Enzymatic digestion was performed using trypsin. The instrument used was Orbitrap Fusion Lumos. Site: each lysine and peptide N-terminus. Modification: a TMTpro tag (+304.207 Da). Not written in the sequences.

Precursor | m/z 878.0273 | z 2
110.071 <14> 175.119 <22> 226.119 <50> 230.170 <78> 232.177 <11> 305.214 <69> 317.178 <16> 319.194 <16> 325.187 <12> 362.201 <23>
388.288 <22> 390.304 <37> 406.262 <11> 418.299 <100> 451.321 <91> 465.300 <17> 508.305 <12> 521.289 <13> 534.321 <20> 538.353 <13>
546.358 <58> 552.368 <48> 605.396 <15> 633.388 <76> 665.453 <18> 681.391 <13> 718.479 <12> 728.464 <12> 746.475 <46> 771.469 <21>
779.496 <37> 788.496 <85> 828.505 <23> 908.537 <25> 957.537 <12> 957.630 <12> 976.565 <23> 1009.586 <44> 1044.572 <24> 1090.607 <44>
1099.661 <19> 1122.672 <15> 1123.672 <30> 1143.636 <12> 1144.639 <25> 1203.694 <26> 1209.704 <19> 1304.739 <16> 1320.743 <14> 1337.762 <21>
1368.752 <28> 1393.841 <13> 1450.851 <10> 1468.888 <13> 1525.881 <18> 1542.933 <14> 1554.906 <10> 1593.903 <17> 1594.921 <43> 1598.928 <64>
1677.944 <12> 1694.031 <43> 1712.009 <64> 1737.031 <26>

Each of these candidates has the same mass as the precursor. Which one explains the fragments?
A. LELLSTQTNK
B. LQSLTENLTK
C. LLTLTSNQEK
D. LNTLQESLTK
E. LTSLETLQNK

Option: B; peptide: LQSLTENLTK.

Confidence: 0.99
Fragment annotation: 305.21 -> tag ion | 390.30 -> a1 | 418.30 -> b1 | 451.32 -> y1 | 546.36 -> b2 | 552.37 -> y2 | 605.40 -> a3 | 633.39 -> b3 | 665.45 -> y3 | 718.48 -> a4 | 728.46 -> b4-H2O | 746.48 -> b4 | 779.50 -> y4 | 908.54 -> y5 | 976.57 -> b6 | 1009.59 -> y6 | 1090.61 -> b7 | 1122.67 -> y7 | 1203.69 -> b8 | 1209.70 -> y8 | 1304.74 -> b9 | 1320.74 -> y9-NH3 | 1337.76 -> y9